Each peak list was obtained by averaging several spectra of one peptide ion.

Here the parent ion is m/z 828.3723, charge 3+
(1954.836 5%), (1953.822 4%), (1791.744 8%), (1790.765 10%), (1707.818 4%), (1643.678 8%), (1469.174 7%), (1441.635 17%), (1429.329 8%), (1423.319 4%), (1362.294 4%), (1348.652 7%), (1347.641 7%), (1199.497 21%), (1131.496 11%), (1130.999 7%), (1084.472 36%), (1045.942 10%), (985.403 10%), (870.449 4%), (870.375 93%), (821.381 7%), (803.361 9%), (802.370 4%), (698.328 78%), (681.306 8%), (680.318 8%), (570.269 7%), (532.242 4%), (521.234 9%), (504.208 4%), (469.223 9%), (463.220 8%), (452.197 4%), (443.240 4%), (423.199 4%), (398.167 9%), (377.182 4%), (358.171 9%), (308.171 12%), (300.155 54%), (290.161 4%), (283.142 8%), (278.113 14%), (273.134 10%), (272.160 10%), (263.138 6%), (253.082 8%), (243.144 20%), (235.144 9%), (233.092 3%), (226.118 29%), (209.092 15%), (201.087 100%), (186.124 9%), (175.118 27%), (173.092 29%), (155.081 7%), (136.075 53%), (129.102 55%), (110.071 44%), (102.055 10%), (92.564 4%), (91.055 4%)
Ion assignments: 175.118 -> y1 +R, 469.223 -> y3 +YM, 570.269 -> y4 +T, 698.328 -> y5 +Q, 870.375 -> y7 +GD, 985.403 -> y8 +D, 1084.472 -> y9 +V, 1199.497 -> y10 +D, 452.197 -> y3-NH3, 680.318 -> y5-H2O, 681.306 -> y5-NH3, 308.171 -> int. GLH, 398.167 -> int. YFS, 423.199 -> int. DGLH, 110.071 -> H immonium, 136.075 -> Y immonium
Candidate: VDGLHYFSDNK(+8)DVDGDQTYMR
Confidence: probable, 90%
Modifications: a heavy SILAC label on K11 | Monoisotopic mass: 2482.0951 Da | Intensity explained: 42% | Cleavages seen: 8 of 20 | Order taken from the database: V1-K11, G15-D16, Y19-M20

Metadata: Origin (species): Escherichia coli. The data were collected using HCD fragmentation.